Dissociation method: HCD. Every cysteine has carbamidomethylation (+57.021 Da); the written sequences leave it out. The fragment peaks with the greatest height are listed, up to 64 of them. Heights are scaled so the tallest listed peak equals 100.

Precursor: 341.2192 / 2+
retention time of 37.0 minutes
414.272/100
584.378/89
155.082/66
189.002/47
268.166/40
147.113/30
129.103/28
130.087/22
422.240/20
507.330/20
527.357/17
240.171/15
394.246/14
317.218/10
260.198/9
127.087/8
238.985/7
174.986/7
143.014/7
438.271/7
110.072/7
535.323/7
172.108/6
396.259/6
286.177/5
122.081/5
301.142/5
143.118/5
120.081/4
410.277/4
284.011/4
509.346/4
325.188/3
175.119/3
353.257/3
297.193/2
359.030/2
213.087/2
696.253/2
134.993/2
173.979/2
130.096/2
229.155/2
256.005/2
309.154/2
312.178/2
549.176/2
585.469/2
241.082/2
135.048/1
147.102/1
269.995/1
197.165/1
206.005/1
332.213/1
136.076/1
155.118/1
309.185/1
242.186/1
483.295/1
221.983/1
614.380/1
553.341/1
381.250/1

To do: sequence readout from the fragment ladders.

The neutral mass is 680.424 Da for the 2+ precursor at m/z 341.2192.

Start at 19.018 (water plus a proton) and follow the y series from the C-terminus:
y1 147.113: +128.095 = K
y2 260.198: +113.085 = L/I
y3 317.218: +57.020 = G
y4 414.272: +97.054 = P
y5 527.357: +113.085 = L/I
y6 584.378: +57.021 = G
What remains between the final y ion and the whole peptide (MH+)? 97.05 = P

Beginning at a proton (1.007), read the b ions from the N-terminus:
b2 155.082: +154.075 = a gap that could be G + P
b3 268.166: +113.084 = L/I
b5 422.240: +154.074 = a gap that could be G + P
b6 535.323: +113.083 = L/I
Last b ion to whole peptide (MH+, less water): 128.10 = K

The matched peptide is PGLPGLK, calculated mass 680.422 Da. The mass differences alone cannot distinguish L from I.

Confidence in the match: 90%
Runners-up: PGLPGIK, probability 10%
Fragment assignments under the best match:
y1: 147.113
y2: 260.198
y3: 317.218
y4: 414.272
y5: 527.357
y6: 584.378
b2: 155.082
b3: 268.166
b5: 422.240
b6: 535.323
y1-18: 129.103
y1-17: 130.087
y2-18: 242.186
y4-18: 396.259
a2: 127.087
a3: 240.171
a5: 394.246
a6: 507.330
precursor-18^2+: 332.213
int(GLPG): 325.188
int(LPGL): 381.250